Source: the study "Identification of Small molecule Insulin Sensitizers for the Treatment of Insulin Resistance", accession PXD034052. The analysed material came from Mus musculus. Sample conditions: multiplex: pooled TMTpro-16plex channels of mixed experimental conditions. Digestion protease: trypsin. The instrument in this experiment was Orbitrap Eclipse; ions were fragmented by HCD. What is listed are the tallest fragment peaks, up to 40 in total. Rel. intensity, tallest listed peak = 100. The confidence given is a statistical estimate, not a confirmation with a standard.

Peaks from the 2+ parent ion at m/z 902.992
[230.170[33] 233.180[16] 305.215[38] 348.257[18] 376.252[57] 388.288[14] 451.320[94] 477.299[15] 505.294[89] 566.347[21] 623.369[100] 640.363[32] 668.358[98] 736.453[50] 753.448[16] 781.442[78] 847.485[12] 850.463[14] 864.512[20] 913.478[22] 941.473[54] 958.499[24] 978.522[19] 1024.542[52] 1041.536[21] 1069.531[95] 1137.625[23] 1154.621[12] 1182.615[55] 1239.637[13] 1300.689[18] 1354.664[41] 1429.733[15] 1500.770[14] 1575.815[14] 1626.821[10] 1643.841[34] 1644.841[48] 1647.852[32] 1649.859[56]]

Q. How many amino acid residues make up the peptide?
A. Number of residues: 10.

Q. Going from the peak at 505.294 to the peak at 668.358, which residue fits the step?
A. Measured gap 163.064 versus residue mass 163.063: a match to tyrosine (Y).

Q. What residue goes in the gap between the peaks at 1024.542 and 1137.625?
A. With a residue mass of 113.084, leucine or isoleucine (L/I) matches the gap of 113.083.

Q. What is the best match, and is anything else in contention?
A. (tmtpro)-AEYLC(cam)QIGDK(tmtpro)
Conf.: high
Competing matches: none

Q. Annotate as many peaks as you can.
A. 305.215 -> cleaved tag, 348.257 -> a1, 376.252 -> b1, 451.320 -> y1, 477.299 -> a2, 505.294 -> b2, 566.347 -> y2, 623.369 -> y3, 640.363 -> a3, 668.358 -> b3, 736.453 -> y4, 753.448 -> a4, 781.442 -> b4, 847.485 -> y5-NH3, 864.512 -> y5, 913.478 -> a5, 941.473 -> b5, 1024.542 -> y6, 1041.536 -> a6, 1069.531 -> b6, 1137.625 -> y7, 1154.621 -> a7, 1182.615 -> b7, 1239.637 -> b8, 1300.689 -> y8, 1354.664 -> b9, 1429.733 -> y9

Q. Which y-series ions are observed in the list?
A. y1, y2, y3, y4, y5, y6, y7, y8 and y9.

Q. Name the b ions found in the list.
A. b1, b2, b3, b4, b5, b6, b7, b8 and b9.

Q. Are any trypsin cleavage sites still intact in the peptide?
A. It has none.